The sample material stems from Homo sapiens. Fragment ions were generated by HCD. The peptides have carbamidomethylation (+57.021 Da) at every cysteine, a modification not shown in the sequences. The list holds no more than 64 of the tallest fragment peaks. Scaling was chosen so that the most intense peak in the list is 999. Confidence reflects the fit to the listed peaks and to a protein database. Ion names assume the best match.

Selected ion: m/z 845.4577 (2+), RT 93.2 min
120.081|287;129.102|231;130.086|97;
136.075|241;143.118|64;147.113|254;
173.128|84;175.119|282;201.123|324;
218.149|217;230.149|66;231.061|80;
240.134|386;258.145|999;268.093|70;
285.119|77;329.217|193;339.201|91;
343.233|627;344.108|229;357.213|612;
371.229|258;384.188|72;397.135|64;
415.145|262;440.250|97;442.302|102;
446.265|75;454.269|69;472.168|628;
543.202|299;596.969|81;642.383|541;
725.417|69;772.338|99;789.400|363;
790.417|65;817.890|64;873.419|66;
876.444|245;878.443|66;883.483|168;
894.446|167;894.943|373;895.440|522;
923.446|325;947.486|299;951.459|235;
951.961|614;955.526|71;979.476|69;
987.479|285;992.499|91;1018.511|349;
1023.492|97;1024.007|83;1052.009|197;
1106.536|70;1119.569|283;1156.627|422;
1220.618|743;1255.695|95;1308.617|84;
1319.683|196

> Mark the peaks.
147.113: y1+ +K; 218.149: y2+ +A; 642.383: y6+; 876.444: y8+ +SM[Oxidation]; 947.486: y9+ +A; 1119.569: y11+ +TA; 1220.618: y12+ +T; 1319.683: y13+ +V; 201.123: b2+ +IS; 258.145: b3+ +G; 371.229: b4+ +L; 129.102: y1-H2O+; 130.086: y1-NH3+; 1255.695: y13-CH4SO+; 240.134: b3-H2O+; 725.417: b8-H2O+; 883.483: b10-H2O+; 173.128: a2+; 230.149: a3+; 343.233: a4+; 357.213: int(SGLV)

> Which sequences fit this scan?
ISGLVTTAASM[Oxidation]PVDIAK
How sure: 99%

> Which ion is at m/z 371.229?
Assignment for m/z 371.229: b4+, i.e. the first 4 residues (ISGL), charge 1+.